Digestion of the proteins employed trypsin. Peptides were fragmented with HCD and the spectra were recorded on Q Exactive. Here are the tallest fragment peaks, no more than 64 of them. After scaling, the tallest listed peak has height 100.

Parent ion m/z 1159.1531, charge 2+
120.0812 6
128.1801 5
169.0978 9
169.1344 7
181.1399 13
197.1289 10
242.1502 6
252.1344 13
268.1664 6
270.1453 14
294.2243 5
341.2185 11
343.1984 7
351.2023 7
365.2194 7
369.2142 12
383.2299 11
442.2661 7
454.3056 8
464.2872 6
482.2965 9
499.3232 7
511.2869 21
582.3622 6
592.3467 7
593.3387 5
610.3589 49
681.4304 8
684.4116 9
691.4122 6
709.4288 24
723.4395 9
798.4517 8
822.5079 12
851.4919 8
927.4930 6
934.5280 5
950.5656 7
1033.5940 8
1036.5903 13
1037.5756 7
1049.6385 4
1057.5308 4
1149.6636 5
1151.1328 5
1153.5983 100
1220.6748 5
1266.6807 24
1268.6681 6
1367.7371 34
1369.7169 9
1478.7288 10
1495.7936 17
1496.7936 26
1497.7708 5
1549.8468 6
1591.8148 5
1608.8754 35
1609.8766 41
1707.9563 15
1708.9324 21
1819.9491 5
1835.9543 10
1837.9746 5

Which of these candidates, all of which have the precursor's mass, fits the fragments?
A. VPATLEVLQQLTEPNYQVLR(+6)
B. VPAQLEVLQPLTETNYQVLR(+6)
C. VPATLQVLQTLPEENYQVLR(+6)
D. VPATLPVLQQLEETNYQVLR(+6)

Answer: C
In terms of matched b and y ions, the counts are 8 for A, 6 for B, 19 for C and 8 for D.

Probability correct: 99%
What each peak is: 181.1399 -> y1+ +R(+6) | 294.2243 -> y2+ +L | 684.4116 -> y5+ +YQV | 798.4517 -> y6+ +N | 927.4930 -> y7+ +E | 1153.5983 -> y9+ +PE | 1266.6807 -> y10+ +L | 1367.7371 -> y11+ +T | 1495.7936 -> y12+ +Q | 1608.8754 -> y13+ +L | 1707.9563 -> y14+ +V | 197.1289 -> b2+ +VP | 268.1664 -> b3+ +A | 369.2142 -> b4+ +T | 482.2965 -> b5+ +L | 610.3589 -> b6+ +Q | 709.4288 -> b7+ +V | 822.5079 -> b8+ +L | 950.5656 -> b9+ +Q | 351.2023 -> b4-H2O+ | 464.2872 -> b5-H2O+ | 592.3467 -> b6-H2O+ | 593.3387 -> b6-NH3+ | 691.4122 -> b7-H2O+ | 1033.5940 -> b10-H2O+ | 169.1344 -> a2+ | 341.2185 -> a4+ | 454.3056 -> a5+ | 582.3622 -> a6+ | 681.4304 -> a7+ | 169.0978 -> PA internal | 242.1502 -> LQ internal | 252.1344 -> PAT-H2O internal | 270.1453 -> PAT internal | 343.1984 -> TLQ internal | 383.2299 -> PATL internal | 442.2661 -> TLQV internal | 511.2869 -> PATLQ internal | 1496.7936 -> y12+ isotope | 1609.8766 -> y13+ isotope